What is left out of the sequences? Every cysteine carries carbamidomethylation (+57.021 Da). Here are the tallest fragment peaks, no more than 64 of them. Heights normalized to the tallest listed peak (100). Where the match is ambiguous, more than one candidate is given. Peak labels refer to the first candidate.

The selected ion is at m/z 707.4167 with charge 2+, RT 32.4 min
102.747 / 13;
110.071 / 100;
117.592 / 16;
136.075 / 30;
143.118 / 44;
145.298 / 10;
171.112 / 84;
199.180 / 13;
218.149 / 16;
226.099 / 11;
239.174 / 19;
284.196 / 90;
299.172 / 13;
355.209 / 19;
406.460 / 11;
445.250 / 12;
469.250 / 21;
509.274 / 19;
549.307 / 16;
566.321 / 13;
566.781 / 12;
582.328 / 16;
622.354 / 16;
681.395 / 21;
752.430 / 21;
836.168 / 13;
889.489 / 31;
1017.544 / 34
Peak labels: 218.149: y_2 +AK, 355.209: y_3 +H, 469.250: y_4 +N, 582.328: y_5 +L, 681.395: y_6 +V, 752.430: y_7 +A, 889.489: y_8 +H, 445.250: y_8++, 1017.544: y_10 +GA, 509.274: y_10++, 622.354: y_12++ +LL, 171.112: b_2 +AV, 284.196: b_3 +L, 143.118: a_2, 110.071: imm H
Shortlist:
#1 AVLLGAHAVLNHAK [0.99]
Modifications: none; Molecular formula: C64H108N20O16; Precursor mass error: -4.5 ppm; Intensity explained: 74%; Bonds covered: 10 of 13; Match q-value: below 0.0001; Species: Nitrospira moscoviensis

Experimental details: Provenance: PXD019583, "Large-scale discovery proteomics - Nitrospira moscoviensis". Organism of origin: Nitrospira moscoviensis. Conditions of this sample: run type: fraction series; strain: M-1; genome: NZ_CP011801.1; material: cells; medium: NOB mineral salts medium with nitrite; setting: membrane bioreactor, steady state; extract: soluble protein fraction, high pH reversed-phase fractionated; fraction: high pH fraction 6. The peptides come from proteins digested with trypsin. The spectra were recorded on Q Exactive.